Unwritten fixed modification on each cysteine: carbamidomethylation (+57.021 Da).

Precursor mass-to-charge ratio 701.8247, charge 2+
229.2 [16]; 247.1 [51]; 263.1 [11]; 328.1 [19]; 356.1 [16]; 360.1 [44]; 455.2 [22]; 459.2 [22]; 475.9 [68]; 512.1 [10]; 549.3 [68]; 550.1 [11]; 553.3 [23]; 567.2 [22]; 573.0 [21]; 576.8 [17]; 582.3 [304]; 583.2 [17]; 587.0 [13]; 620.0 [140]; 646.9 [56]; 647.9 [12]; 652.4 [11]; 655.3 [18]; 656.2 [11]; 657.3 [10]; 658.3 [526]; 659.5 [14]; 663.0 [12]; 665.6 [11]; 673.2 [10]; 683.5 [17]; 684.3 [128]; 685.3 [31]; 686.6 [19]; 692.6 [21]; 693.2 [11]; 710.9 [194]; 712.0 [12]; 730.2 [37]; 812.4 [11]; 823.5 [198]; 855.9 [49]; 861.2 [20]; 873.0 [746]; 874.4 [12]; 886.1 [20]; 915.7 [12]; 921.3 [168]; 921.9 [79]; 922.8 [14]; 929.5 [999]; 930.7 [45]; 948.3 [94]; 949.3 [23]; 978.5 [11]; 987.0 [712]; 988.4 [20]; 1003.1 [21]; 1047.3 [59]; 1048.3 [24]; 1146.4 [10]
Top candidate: ANAVVSMYNYDR (fairly high, 85%)
Elemental formula: C60H91N17O20S; Monoisotopic mass: 1401.6347 Da; Bond coverage: 5 of 11; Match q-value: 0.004; Source protein: Uncharacterized protein YgeY (ygeY, P65809); Observed mass: 1401.635 Da; Stretches of unproven order: A1-V4, N9-R12
Fragment matches: y(4) 567.2, y(5) 730.2, y(6) 861.2, y(7) 948.3, y(8) 1047.3, b(5) 455.2, y(4)-H2O 549.3, y(7) M+1 949.3, y(8) M+1 1048.3

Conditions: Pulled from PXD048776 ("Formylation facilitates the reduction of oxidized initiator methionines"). This one is from Escherichia coli. Proteins were digested with trypsin. Fragment ions were generated by CID. Fragment m/z values are accurate only to about 0.5.